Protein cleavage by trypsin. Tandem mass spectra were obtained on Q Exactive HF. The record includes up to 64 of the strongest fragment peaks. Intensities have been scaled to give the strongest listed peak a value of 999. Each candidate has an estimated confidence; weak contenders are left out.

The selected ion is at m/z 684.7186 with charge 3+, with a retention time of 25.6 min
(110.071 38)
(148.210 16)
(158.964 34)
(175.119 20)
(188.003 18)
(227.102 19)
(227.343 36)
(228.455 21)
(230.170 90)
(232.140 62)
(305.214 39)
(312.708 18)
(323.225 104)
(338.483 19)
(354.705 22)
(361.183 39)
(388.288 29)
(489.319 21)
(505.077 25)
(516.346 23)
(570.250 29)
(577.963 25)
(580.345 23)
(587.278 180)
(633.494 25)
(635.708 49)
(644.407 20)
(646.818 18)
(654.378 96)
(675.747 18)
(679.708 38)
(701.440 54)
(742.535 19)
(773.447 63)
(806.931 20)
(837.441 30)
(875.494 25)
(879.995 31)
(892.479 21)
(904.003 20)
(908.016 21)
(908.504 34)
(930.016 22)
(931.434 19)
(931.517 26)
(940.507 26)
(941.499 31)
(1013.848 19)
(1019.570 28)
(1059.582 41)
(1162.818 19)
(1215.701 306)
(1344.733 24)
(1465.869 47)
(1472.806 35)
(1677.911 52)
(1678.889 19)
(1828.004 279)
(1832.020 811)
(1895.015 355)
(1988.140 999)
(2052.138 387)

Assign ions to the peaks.
175.119 → y1 +R
232.140 → y2 +G
361.183 → y3 +E
587.278 → y5 +PE
1215.701 → y8 +PVK[TMTpro]
1344.733 → y9 +E
1472.806 → y10 +Q
635.708 → y11^3 +K[TMTpro]
580.345 → b2 +M[Oxidation]K[TMTpro]
354.705 → b3^2 +Q
837.441 → b4 +E
1465.869 → b7 +PVK[TMTpro]
570.250 → y5-17
516.346 → b2-64
644.407 → b3-64
773.447 → b8-17^2
2052.138 → precursor
305.214 → intact tag

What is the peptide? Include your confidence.
- M[Oxidation]K[TMTpro]QEPVK[TMTpro]PEEGR | 99%